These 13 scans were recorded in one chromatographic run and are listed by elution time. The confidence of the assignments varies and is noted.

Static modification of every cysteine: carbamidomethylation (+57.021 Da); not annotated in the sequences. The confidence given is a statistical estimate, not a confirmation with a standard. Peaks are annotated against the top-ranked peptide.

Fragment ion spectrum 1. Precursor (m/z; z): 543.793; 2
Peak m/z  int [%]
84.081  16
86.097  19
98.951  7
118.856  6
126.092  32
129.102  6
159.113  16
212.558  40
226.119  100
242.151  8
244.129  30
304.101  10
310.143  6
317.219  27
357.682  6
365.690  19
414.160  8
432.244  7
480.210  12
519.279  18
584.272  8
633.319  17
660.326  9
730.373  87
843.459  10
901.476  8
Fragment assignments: 317.219 is y2+, 432.244 is y3+, 519.279 is y4+, 633.319 is y5+, 730.373 is y6+, 365.690 is y6++, 843.459 is y7+, 244.129 is b3+, 129.102 is y1-H2O+, 226.119 is b3-H2O+, 414.160 is int PNSD, 84.081 is immonium K-NH3, 86.097 is immonium L/I, 126.092 is immonium K(ac)-NH3
ID: GSVLPNSDK[Acetyl]K
P(correct): 0.95
Not ruled out: -

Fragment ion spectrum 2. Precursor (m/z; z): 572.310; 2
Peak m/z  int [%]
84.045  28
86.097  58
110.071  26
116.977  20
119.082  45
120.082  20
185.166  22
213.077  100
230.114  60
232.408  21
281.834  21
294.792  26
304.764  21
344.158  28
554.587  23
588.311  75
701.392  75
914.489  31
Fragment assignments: 588.311 is y5+, 701.392 is y6+, 914.489 is y8+, 230.114 is b2+, 344.158 is b3+, 84.045 is immonium E-H2O, 86.097 is immonium L/I
ID: TQNVLGEK[Acetyl]GR
P(correct): 0.90
Not ruled out: -

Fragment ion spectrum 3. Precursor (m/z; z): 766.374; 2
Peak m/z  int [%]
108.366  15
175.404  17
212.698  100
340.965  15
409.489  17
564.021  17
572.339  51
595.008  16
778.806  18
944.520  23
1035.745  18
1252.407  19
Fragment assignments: 572.339 is y5+, 944.520 is y8+
ID: ENSEQPQFPAK[Acetyl]SK
P(correct): 0.50
Not ruled out: ENSEQPQFPAKSK[Acetyl] - 0.10
The fragments leave the site open.

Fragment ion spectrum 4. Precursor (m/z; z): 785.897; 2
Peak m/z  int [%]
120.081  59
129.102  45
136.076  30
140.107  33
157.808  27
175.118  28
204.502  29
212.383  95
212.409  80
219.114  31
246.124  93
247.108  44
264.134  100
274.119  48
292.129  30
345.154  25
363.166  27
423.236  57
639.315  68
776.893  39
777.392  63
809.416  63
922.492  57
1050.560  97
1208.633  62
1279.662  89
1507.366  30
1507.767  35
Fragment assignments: 175.118 is y1+, 423.236 is y3+, 639.315 is y5+, 809.416 is y6+, 922.492 is y7+, 1050.560 is y9+, 1208.633 is y11+, 1279.662 is y12+, 292.129 is b2+, 363.166 is b3+, 274.119 is b2-H2O+, 345.154 is b3-H2O+, 264.134 is a2+, 776.893 is precursor-H2O++, 777.392 is precursor-NH3++, 120.081 is immonium F, 136.076 is immonium Y
ID: QYAGTGALK[Acetyl]TDFTR
P(correct): 0.99
Not ruled out: -

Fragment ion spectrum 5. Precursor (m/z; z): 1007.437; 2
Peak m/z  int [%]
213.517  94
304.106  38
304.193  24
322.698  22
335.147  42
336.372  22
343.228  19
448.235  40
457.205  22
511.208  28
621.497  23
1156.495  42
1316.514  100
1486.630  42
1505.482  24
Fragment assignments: 335.147 is y2+, 448.235 is y3+, 1156.495 is y9+, 1316.514 is y10+, 1486.630 is y11+, 457.205 is b5+, 511.208 is b6-NH3+
ID: DLGGNAK[Acetyl]CSDFTEEICR
P(correct): 0.90
Not ruled out: -

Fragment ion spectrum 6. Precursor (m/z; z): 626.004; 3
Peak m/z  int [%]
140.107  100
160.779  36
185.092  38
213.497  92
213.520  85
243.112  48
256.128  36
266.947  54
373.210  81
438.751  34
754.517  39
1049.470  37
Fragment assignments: 373.210 is y3+, 185.092 is b2+, 256.128 is b3+
ID: [Acetyl]-AAAAYEHLK[Acetyl]LHITPEK
P(correct): 0.55
Not ruled out: -

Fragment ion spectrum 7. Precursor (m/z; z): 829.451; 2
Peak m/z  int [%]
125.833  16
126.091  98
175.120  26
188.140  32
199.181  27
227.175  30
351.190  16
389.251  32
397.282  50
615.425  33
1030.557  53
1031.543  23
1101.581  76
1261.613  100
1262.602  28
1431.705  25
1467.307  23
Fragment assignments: 175.120 is y1+, 389.251 is y3+, 615.425 is y5+, 1030.557 is y9+, 1101.581 is y10+, 1261.613 is y11+, 1431.705 is y12+, 227.175 is b2+, 397.282 is b3+, 199.181 is a2+, 126.091 is immonium K(ac)-NH3
ID: ILK[Acetyl]CAGNEDIITLR
P(correct): 0.99
Not ruled out: -

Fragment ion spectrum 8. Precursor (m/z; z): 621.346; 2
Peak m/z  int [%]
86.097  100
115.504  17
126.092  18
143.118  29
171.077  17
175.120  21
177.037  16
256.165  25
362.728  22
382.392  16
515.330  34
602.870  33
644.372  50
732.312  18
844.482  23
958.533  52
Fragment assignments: 175.120 is y1+, 515.330 is y4+, 644.372 is y5+, 844.482 is y7+, 958.533 is y8+, 171.077 is b2+, 256.165 is a3+, 86.097 is immonium L/I, 126.092 is immonium K(ac)-NH3, 143.118 is immonium K(ac)
ID: [Acetyl]-AGLNSLEAVK[Acetyl]R
P(correct): 0.99
Not ruled out: -

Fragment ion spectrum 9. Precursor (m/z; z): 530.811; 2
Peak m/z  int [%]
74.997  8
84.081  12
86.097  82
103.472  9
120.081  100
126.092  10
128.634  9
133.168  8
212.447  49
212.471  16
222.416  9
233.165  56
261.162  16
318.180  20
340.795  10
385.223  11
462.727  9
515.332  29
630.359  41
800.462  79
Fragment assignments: 515.332 is y4+, 630.359 is y5+, 800.462 is y7+, 261.162 is b2+, 318.180 is b3+, 385.223 is y3-NH3+, 233.165 is a2+, 86.097 is immonium L/I, 120.081 is immonium F, 126.092 is immonium K(ac)-NH3
ID: LFGLDIK[Acetyl]GR
P(correct): 0.99
Not ruled out: -

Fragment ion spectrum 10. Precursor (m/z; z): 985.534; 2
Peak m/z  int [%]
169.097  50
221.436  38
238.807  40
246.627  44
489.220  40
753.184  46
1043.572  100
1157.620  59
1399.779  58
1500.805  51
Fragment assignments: 1043.572 is y8+, 1157.620 is y9+, 1399.779 is y11+, 1500.805 is y12+, 169.097 is int PA
ID: STPAITLENPDIK[Acetyl]YPLR
P(correct): 0.90
Not ruled out: -

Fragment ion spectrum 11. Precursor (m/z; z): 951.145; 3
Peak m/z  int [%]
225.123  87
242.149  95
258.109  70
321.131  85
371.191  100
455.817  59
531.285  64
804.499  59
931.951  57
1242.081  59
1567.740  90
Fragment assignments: 531.285 is y4+, 1567.740 is y12+, 242.149 is b2+, 371.191 is b3+, 225.123 is b2-NH3+, 258.109 is int QE
ID: IQEITEQLDITTSEYEKEK[Acetyl]LNER
P(correct): 0.40
Not ruled out: IQEITEQLDITTSEYEK[Acetyl]EKLNER - 0.20
The fragments leave the site open.

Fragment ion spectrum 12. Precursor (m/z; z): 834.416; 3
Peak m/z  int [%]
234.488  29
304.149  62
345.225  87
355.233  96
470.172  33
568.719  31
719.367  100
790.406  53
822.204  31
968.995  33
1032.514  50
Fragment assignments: 345.225 is y3+, 719.367 is y7+, 790.406 is y8+, 355.233 is b3+, 470.172 is int PPCD
ID: ALK[Acetyl]PPCDLSMQSVEIAGTTDGIR
P(correct): 0.55
Not ruled out: -

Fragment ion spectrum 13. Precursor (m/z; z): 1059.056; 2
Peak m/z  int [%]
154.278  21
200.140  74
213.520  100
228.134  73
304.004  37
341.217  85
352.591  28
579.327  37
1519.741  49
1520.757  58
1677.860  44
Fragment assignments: 579.327 is y5+, 1519.741 is y13+, 228.134 is b2+, 341.217 is b3+, 1520.757 is b14-H2O+, 200.140 is a2+
ID: NILVASPECVK[Acetyl]LGDFGLSR
P(correct): 0.60
Not ruled out: -

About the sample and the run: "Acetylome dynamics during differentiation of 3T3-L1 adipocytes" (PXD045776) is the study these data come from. Organism(s): Mus musculus. Experimental condition: strain: 3T3-L1; material: differentiating adipocyte cells; extract: acetyl-lysine peptide immunoaffinity enrichment. Digestion protease: trypsin. Spectra were acquired on Q Exactive HF.